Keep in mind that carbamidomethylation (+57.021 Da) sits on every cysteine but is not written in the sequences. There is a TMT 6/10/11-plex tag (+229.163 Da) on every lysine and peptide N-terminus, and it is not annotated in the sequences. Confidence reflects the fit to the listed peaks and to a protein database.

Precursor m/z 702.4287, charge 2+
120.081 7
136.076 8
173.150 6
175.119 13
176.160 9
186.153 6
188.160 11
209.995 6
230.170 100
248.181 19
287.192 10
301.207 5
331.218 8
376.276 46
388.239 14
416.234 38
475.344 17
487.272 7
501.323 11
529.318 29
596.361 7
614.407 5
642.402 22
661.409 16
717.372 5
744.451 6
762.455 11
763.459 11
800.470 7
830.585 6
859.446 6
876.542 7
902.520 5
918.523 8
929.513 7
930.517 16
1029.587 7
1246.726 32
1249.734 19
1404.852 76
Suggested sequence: GELLTGEVK
Confidence: high, 99%
Mods: only the fixed ones; Molecular formula: C57[13C]8H112N12[15N]2O19; Monoisotopic mass: 1402.8437 Da; Error: -0.6 ppm; Bond coverage: 8 of 8; Residues whose order the peaks leave open: none
Fragment ions: whole tag = 230.170 | y1 = 376.276 | b2 = 416.234 | b3 = 529.318 | b4 = 642.402 | y2 = 475.344 | y4 = 661.409 | a2 = 388.239 | a3 = 501.323 | y5 = 762.455 | b1 = 287.192 | b7 = 929.513 | b6 = 800.470 | y5-18 = 744.451 | a4 = 614.407

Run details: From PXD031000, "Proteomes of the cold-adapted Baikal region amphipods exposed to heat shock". Sample details: organism: Eulimnogammarus cyaneus; material: whole body; mixed conditions: heat shock (24.6 °C, 24 h), control 6 °C before and after exposition, pooled reference. Digestion: trypsin. Tandem mass spectra were obtained on Q Exactive. The software merged each recognised isotope cluster into one peak at charge 1.